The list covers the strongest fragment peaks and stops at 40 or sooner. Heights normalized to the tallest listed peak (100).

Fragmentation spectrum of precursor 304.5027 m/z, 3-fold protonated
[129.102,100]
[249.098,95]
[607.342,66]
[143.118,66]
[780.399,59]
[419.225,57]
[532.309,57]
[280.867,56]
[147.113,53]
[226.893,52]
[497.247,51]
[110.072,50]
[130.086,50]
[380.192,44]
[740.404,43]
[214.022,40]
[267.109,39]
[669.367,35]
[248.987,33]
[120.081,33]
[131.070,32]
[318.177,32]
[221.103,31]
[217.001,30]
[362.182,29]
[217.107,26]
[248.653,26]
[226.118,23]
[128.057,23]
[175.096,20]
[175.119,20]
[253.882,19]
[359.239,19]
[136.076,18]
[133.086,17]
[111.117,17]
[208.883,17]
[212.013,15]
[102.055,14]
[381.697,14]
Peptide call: LEHLTGNK, probability 0.99
Mods: none
Protein: Rho-associated protein kinase 1 (ROCK1, Q13464)
Position in protein: 755-762
Neutral mass: 910.486 Da
Peak identities: y(1)-18 (129.102); y(7)-18 (780.399); y(4) (419.225); y(5) (532.309); y(1) (147.113); immonium H (110.072); y(1)-17 (130.086); b(3) (380.192); y(6) (669.367); y(3) (318.177); b(3)-18 (362.182); immonium E (102.055)

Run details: Sample organism: Homo sapiens. Sample details: strain: U2OS; material: cell lysate pull-down (bound fraction); extract: nanotrap immunoprecipitation. For digestion, trypsin was used. The data come from Q Exactive HF. The peak lists were processed by MaxQuant, which moves fragments of known charge to their 1+ m/z.